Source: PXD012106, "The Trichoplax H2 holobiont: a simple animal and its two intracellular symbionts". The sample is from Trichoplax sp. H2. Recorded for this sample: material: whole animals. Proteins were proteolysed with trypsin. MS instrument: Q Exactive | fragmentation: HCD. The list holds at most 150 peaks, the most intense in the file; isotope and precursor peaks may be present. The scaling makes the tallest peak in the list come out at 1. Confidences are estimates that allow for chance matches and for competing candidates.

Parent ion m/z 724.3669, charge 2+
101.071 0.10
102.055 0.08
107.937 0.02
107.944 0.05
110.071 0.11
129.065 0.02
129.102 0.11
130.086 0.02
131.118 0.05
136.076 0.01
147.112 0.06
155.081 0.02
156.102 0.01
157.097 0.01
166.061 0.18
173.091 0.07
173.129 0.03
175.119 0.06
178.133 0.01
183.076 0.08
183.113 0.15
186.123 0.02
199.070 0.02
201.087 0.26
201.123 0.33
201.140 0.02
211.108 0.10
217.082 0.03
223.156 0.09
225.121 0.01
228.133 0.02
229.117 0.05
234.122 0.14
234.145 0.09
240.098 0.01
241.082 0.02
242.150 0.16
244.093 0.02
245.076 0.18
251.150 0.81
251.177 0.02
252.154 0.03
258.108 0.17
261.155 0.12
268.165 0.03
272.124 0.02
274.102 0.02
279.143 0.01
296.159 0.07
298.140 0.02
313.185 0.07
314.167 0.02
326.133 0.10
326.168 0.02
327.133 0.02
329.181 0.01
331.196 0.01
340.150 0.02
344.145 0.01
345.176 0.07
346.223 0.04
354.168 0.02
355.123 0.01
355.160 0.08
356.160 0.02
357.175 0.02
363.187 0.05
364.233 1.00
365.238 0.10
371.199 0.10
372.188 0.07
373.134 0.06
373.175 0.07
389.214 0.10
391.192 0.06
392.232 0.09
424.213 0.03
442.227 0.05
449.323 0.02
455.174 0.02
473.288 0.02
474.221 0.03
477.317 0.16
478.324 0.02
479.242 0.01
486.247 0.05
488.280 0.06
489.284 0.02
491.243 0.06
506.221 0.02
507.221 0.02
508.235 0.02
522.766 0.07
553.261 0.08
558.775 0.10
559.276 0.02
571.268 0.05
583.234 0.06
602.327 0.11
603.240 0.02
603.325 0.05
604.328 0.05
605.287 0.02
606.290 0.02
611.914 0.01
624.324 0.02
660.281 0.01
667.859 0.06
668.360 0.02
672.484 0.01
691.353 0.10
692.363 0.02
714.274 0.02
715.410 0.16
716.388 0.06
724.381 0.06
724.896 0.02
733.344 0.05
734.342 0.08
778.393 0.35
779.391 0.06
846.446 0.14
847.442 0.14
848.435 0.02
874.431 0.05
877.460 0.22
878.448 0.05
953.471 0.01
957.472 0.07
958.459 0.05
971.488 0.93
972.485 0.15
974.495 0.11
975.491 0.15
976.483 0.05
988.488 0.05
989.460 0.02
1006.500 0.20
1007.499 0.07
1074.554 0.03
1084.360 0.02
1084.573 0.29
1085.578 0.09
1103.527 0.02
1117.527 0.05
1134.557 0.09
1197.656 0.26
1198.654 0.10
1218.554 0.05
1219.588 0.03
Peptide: EALQEVSSLQESK
Match confidence: confident, 99%
Elemental formula: C60H102N16O25
Calculated mass: 1446.7202 Da
Error: -0.7 ppm
Share of listed intensity explained: 24%
Backbone bonds with an ion: 11 of 12
Neutral mass: 1446.719 Da
Assigned peaks:
101.071,Imm-Q
102.055,a1
129.102,y1-H2O
130.086,y1-NH3
147.112,y1
173.091,a2
183.076,b2-H2O
201.087,b2
234.145,y2
296.159,b3-H2O
313.185,int. ALQ
314.167,b3
329.181,int. SLQ
345.176,y3-H2O
357.175,int. QEV
363.187,y3
424.213,b4-H2O
442.227,b4
474.221,y4-NH3
491.243,y4
553.261,b5-H2O
558.775,y10-H2O²⁺
559.276,y10-H2O²⁺+i
571.268,b5
604.328,y5
624.324,y11²⁺
691.353,y6
692.363,y6+i
778.393,y7
779.391,y7+i
877.460,y8
957.472,b9
988.488,y9-H2O
989.460,y9-NH3
1006.500,y9
1007.499,y9+i
1117.527,y10-NH3
1134.557,y10
Likely interfering peptide: IHILPGTGGEAQVR/2 at m/z 724.40, with y1 175.119, b2 251.150, b3 364.233, b4 477.317, y5 602.327, y9 874.431, y10 971.488, y11 1084.573, y12 1197.656